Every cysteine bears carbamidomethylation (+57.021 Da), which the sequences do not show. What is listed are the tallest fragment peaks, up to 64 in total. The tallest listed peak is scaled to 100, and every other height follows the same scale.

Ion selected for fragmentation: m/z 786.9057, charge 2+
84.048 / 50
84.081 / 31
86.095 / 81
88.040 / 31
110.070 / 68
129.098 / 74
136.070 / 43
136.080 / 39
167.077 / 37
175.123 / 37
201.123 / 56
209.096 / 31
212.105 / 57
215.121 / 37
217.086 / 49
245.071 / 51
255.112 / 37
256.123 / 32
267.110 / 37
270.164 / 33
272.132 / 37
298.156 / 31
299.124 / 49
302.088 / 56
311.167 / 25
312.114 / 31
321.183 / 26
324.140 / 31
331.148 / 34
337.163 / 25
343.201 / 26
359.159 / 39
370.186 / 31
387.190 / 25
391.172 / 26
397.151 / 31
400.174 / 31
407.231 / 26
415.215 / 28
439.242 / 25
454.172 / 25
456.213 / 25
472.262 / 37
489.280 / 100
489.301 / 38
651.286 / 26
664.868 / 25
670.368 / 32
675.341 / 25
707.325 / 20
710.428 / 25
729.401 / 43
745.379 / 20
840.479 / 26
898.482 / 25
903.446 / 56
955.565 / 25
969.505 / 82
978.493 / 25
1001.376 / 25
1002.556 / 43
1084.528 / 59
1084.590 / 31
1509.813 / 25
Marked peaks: y1 +R (175.12), y4 +LSN (489.28), y6 +AD (675.34), y8 +DI (903.45), y9 +V (1002.56), y12 2+ +GLR (664.87), y13 2+ +E (729.40), b2 +DE (245.07), b3 +G (302.09), b6 +LRV (670.37), b8 +DI (898.48), b9 +A (969.51), b10 +D (1084.53), y2-NH3 (272.13), y3-NH3 (359.16), y4-NH3 (472.26), a1 (88.04), a2 (217.09), ADLS internal (387.19), imm(E-H2O) (84.05), imm(L/I) (86.10)
Shortlist:
1. DEGLRVDIADLSNR: 0.99
Bonds covered: 9 of 13 | Observed mass: 1571.797 Da

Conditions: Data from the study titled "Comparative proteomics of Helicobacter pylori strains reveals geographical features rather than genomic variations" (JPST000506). Sample conditions: organism: Helicobacter pylori. Protease used: trypsin.